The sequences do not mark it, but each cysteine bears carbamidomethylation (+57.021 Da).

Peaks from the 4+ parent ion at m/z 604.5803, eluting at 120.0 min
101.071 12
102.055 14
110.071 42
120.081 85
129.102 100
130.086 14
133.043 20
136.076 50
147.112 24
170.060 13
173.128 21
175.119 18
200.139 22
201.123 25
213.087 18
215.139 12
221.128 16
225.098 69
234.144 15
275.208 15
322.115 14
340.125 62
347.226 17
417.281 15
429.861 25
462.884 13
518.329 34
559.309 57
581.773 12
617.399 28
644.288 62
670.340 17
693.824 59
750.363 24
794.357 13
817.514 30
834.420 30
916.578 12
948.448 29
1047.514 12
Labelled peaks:
147.112	y1 +K
275.208	y2 +K
417.281	y4 +AA
518.329	y5 +T
617.399	y6 +V
817.514	y8 +SI
916.578	y9 +V
225.098	b2 +SH
340.125	b3 +D
644.288	b11 2+
429.861	b11 3+
693.824	b12 2+ +V
462.884	b12 3+
750.363	b13 2+ +I
129.102	y1-H2O
130.086	y1-NH3
322.115	b3-H2O
173.128	internal SI-CO
200.139	internal AK
201.123	internal SI
213.087	internal DP
102.055	imm E
110.071	imm H
Interpretation: SHDPEEAIRHDVIVSIVTAAKK
Estimated probability: 0.99
Elemental formula: C105H175N31O34
Calculated mass: 2414.2918 Da
Precursor error: +0.1 ppm
Bonds covered: 11 of 21
Protein's organism: Homo sapiens
Precursor neutral mass: 2414.292 Da

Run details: Source organism: Homo sapiens. Interleukin 1-beta stimulated fibroblasts fractionated into nuclear proteins; bottom-up digestion, data-dependent LC-MS/MS on a Q Exactive Orbitrap, MaxQuant label-free quantification. Conditions of this sample: material: fibroblast cells; treatment: interleukin 1-beta; extract: nuclear protein fraction; method: data-dependent LC-MS/MS, Q Exactive, label-free. Protease: trypsin. The method of fragmentation was HCD.